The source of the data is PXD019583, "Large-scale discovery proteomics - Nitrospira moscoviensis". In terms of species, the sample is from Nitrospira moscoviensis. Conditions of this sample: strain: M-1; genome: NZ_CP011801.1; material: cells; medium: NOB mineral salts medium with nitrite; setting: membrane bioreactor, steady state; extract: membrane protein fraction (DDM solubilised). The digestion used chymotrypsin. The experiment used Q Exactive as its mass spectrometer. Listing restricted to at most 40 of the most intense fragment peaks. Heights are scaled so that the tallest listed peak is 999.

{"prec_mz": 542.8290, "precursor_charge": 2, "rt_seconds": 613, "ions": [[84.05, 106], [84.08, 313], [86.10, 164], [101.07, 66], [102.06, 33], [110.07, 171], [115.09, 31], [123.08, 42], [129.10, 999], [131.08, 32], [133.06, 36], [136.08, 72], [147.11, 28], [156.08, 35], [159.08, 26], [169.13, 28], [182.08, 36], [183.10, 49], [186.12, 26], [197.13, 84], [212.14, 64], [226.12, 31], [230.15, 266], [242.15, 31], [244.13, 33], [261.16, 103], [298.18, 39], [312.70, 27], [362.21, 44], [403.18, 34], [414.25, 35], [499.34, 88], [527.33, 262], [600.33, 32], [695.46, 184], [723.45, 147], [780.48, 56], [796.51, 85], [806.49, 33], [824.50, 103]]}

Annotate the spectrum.
84.08: imm(K-NH3), 527.33: b5, 695.46: a7, 86.10: imm(L/I), 723.45: b7, 261.16: y2, 824.50: b8, 499.34: a5, 796.51: a8, 362.21: y3, 298.18: internal PVT, 133.06: y1, 414.25: b4, 806.49: b8-H2O, 244.13: y2-NH3, 312.70: b6^2+

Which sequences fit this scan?
RISGIPVTKN
Estimated confidence: almost certain

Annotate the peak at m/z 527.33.
The signal at m/z 527.33 is annotated b5: the first 5 residues (RISGI), charge 1+.

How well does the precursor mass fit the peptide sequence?
The calculated m/z equals 542.8273; accordingly, the error equals +3.1 ppm.